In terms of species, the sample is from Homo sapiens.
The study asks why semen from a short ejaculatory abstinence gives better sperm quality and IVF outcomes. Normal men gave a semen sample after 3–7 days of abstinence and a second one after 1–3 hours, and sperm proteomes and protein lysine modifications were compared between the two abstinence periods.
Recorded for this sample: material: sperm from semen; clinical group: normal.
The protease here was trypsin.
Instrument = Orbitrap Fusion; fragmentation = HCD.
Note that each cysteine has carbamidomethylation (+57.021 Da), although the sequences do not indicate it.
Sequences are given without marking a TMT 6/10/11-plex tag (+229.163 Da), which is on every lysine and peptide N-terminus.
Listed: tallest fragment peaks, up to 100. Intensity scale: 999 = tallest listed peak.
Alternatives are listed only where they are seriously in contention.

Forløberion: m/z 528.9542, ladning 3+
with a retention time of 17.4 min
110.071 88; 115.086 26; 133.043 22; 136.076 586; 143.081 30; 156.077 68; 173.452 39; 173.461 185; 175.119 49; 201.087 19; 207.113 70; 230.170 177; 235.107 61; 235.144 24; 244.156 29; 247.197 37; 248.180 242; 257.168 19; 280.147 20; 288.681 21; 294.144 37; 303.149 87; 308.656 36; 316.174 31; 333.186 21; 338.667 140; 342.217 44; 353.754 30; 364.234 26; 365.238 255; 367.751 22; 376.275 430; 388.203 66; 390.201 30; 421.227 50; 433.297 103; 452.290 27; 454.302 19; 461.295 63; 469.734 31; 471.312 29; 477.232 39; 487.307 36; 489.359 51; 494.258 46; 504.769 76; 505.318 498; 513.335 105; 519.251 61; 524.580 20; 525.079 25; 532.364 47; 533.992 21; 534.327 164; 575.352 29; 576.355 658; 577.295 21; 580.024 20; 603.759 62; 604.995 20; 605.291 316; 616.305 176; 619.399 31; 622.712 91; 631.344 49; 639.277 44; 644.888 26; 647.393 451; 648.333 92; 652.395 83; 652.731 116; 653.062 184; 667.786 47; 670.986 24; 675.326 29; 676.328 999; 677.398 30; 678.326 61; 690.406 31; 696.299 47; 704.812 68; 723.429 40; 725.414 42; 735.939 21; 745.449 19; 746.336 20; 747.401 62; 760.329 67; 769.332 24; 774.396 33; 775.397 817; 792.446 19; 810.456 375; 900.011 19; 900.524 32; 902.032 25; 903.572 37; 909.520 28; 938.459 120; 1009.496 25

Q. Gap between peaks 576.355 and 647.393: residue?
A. The step is 71.038; alanine (A) has residue mass 71.037 and matches it.

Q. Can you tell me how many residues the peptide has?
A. The peptide has 10 residues.

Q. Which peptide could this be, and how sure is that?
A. CSQAVYAAEK, very strong

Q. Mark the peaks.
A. internal-AA-CO 115.086; imm(C(cam)) 133.043; imm(Y) 136.076; internal-AA 143.081; internal-AE 201.087; internal-YA-CO 207.113; whole tag 230.170; internal-YA 235.107; y2-H2O^2 244.156; y3^2 288.681; y1 376.275; b1 390.201; b2 477.232; y2-H2O 487.307; y2 505.318; y3 576.355; a3 577.295; b3 605.291; y4 647.393; a4 648.333; b4 676.328; a5 747.401; b5 775.397; y5-H2O 792.446; y5 810.456; y6 909.520; b6 938.459; b7 1009.496

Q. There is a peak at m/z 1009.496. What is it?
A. Identity of m/z 1009.496: b7 - the first 7 residues (CSQAVYA), charge 1+.

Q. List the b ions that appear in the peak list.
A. b1, b2, b3, b4, b5, b6 and b7.

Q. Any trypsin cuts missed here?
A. It has none.